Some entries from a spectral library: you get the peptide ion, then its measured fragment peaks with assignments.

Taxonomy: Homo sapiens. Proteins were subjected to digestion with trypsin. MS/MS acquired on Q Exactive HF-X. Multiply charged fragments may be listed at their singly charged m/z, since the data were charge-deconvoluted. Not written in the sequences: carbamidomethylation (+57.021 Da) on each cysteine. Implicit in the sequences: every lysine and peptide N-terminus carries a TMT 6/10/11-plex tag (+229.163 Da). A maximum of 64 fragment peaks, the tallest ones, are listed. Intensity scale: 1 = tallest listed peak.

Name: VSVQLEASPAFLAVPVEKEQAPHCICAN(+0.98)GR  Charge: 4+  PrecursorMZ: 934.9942
102.055	0.03 [imm(E)]
120.081	0.09 [imm(F)]
141.102	0.05 [PA-28 internal]
169.097	0.16 [PA internal]
175.119	0.03 [y1]
185.092	0.02 [SP internal]
230.170	0.06 [intact tag]
232.140	0.47 [y2]
233.164	0.02 [FL-28 internal]
243.134	0.06 [LE internal]
256.129	0.07 [ASP internal]
261.160	0.04 [FL internal]
288.170	0.05
301.162	0.02
316.165	0.15 [PAF internal]
329.156	0.02 [y3-18]
329.238	0.03 [b1]
332.197	0.06 [AFL internal]
347.167	0.07 [y3]
401.254	0.03
403.197	0.02 [SPAF internal]
416.270	0.04 [b2]
429.250	0.06 [PAFL internal]
472.291	0.03
500.286	0.08 [PAFLA internal]
515.339	0.12 [b3]
578.235	0.04 [y5]
643.398	0.43 [b4]
691.319	0.03 [y6]
756.482	0.32 [b5]
812.472	0.03 [PVEKE internal]
851.349	0.04 [y7]
885.524	0.39 [b6]
940.531	0.04 [PVEKEQ internal]
956.561	0.32 [b7]
988.408	0.03 [y8]
1011.568	0.08
1015.598	0.03 [a8]
1025.582	0.23 [b8-18]
1043.593	0.45 [b8]
1085.460	0.16 [y9]
1110.636	0.02
1122.635	0.06 [b9-18]
1156.498	0.04 [y10]
1181.679	0.02
1193.672	0.04 [b10-18]
1211.683	0.16 [b10]
1284.557	0.02 [y11]
1358.751	0.04 [b11]
1413.598	0.02 [y12]
1770.856	0.06 [y13]
1864.886	0.10
1899.901	0.04 [y14]
1939.902	0.04
1998.968	0.03 [y15]
2078.001	0.09 [y16-18]
2096.020	1.00 [y16]
2195.088	0.16 [y17]
2266.125	0.20 [y18]
2379.208	0.09 [y19]
2526.274	0.06 [y20]
2597.309	0.03 [y21]
2694.367	0.06 [y22]
3737.040	0.02
P(correct): 99%